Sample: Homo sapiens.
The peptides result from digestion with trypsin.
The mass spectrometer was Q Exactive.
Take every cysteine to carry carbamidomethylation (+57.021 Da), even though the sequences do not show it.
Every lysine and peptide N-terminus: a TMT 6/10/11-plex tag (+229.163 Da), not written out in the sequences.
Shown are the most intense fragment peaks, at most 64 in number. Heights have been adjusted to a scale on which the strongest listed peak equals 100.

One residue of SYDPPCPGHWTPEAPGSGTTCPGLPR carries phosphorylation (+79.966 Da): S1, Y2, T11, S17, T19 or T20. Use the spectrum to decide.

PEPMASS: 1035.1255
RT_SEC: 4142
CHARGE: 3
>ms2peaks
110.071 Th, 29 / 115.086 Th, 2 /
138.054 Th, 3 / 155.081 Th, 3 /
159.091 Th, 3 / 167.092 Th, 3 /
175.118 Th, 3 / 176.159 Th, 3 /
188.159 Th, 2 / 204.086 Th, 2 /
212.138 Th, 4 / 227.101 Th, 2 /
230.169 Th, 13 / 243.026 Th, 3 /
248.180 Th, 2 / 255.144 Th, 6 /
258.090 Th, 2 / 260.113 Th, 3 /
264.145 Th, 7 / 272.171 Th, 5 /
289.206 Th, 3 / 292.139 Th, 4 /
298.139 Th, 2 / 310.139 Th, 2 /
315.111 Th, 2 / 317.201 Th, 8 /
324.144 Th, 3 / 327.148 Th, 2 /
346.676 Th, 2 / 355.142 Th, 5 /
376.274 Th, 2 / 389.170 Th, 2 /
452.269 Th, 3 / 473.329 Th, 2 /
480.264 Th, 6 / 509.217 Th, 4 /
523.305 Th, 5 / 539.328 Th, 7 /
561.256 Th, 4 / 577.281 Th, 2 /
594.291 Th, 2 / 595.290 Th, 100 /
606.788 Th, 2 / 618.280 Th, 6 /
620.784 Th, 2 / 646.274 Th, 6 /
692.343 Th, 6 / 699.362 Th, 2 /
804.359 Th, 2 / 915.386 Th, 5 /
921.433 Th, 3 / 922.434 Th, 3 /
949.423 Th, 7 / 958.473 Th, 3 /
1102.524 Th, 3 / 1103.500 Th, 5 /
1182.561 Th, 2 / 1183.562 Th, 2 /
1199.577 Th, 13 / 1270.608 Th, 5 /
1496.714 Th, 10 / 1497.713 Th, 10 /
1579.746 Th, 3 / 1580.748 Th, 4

Result: site T11, SYDPPCPGHWT(ph)PEAPGSGTTCPGLPR. Fits T11, not S17: y12 at 1199.577, y13 at 1270.608 and y15 at 1496.714. The modification must be on T11, not on T19, to fit y12 at 1199.577, y13 at 1270.608 and y15 at 1496.714. When tested against b2 at 480.264, b3 at 595.290 and b6 at 949.423, the placement at T11 holds and the placement at Y2 does not.

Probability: 99%
Annotated peaks:
| m/z | ion |
|---|---|
| 175.118 | y1 |
| 272.171 | y2 |
| 539.328 | y5 |
| 699.362 | y6 |
| 958.473 | y9 |
| 1102.524 | y11 |
| 1199.577 | y12 |
| 1270.608 | y13 |
| 1496.714 | y15 |
| 317.201 | b1 |
| 480.264 | b2 |
| 595.290 | b3 |
| 692.343 | b4 |
| 949.423 | b6 |
| 1103.500 | b8 |
| 620.784 | b9++ |
| 255.144 | y2-NH3 |
| 1182.561 | y12-NH3 |
| 1579.746 | y16-H3PO4 |
| 577.281 | b3-H2O |
| 289.206 | a1 |
| 452.269 | a2 |
| 921.433 | a6 |
| 155.081 | PG internal |
| 227.101 | PE internal |
| 258.090 | PC internal |
| 292.139 | PGH internal |
| 298.139 | PEA internal |
| 310.139 | DPP internal |
| 315.111 | CPG internal |
| 324.144 | HW internal |
| 355.142 | PPC internal |
| 509.217 | PPCPG internal |
| 646.274 | PPCPGH internal |
| 110.071 | imm. H |
| 159.091 | imm. W |
| 230.169 | tag ion |
| 922.434 | a6 iso1 |
| 1183.562 | y12-NH3 iso1 |
| 1497.713 | y15 iso1 |
| 1580.748 | y16-H3PO4 iso1 |